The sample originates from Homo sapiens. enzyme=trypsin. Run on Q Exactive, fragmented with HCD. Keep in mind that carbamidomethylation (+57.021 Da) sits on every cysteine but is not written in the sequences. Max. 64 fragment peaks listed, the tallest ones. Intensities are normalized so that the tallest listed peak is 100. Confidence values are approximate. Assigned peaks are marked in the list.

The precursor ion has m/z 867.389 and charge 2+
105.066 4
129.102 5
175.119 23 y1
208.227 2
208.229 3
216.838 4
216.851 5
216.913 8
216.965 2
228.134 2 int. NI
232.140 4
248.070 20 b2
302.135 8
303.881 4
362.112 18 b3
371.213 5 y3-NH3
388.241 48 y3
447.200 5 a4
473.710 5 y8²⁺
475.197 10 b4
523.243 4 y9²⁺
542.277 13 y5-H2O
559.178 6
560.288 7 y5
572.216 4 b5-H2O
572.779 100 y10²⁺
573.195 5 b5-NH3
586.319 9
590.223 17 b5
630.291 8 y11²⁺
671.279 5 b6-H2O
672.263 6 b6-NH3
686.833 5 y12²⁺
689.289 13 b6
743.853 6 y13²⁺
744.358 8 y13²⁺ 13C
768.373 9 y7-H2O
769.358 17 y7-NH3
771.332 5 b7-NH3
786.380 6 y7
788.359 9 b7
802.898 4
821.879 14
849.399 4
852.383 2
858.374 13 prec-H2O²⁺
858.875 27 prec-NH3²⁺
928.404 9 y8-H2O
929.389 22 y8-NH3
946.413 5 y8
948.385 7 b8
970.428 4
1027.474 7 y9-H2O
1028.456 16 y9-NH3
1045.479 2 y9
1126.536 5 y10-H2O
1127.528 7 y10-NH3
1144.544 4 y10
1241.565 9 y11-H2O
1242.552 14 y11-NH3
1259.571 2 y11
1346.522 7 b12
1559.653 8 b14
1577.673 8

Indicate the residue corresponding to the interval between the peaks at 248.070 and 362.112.
The step is 114.042; asparagine (N) has residue mass 114.043 and matches it.

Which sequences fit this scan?
SCNIDVVCPEGDGRR [0.99]

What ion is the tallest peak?
The m/z 572.779 peak is y10²⁺, meaning the last 10 residues (VVCPEGDGRR), charge 2+.

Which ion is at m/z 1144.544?
At m/z 1144.544: y10, corresponding to the last 10 residues (VVCPEGDGRR), charge 1+.